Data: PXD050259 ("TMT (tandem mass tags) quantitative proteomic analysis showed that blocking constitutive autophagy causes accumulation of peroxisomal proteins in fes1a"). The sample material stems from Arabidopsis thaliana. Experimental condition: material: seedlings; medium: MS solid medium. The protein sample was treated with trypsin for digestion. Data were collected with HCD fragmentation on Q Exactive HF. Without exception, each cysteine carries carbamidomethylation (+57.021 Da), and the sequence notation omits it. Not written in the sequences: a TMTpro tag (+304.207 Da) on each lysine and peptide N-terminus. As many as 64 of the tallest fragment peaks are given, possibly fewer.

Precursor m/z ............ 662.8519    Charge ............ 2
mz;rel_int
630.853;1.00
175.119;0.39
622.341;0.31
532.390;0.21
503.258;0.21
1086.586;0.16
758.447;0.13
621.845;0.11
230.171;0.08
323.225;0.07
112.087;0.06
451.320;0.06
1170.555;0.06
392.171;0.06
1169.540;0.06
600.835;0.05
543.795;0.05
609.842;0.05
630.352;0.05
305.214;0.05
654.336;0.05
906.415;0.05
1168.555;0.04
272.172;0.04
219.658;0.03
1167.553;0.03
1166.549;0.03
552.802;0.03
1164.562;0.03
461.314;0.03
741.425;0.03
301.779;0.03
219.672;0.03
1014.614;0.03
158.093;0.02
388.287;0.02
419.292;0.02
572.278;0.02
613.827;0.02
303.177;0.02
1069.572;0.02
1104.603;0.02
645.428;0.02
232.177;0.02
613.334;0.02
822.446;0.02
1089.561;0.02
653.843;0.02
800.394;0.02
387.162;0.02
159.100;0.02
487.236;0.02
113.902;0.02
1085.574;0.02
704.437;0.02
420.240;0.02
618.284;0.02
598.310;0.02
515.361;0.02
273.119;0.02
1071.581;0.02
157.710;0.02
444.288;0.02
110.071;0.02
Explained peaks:
175.119 → y1
503.258 → y4
618.284 → y5
461.314 → b1
822.446 → b4
158.093 → y1-NH3
273.119 → y2-NH3
387.162 → y3-NH3
800.394 → y7-CH4SO
758.447 → b4-CH4SO
1086.586 → b7-CH4SO
532.390 → a2
630.853 → p-CH4SO++
653.843 → p-H2O++
654.336 → p-NH3++
112.087 → immonium R-NH3
305.214 → whole tag
Likeliest peptide: RVM(ox)DVNDR (98%)
Monoisotopic mass: 1323.6890 Da; Mass error: +0.2 ppm; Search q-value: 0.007; Observed mass: 1323.689 Da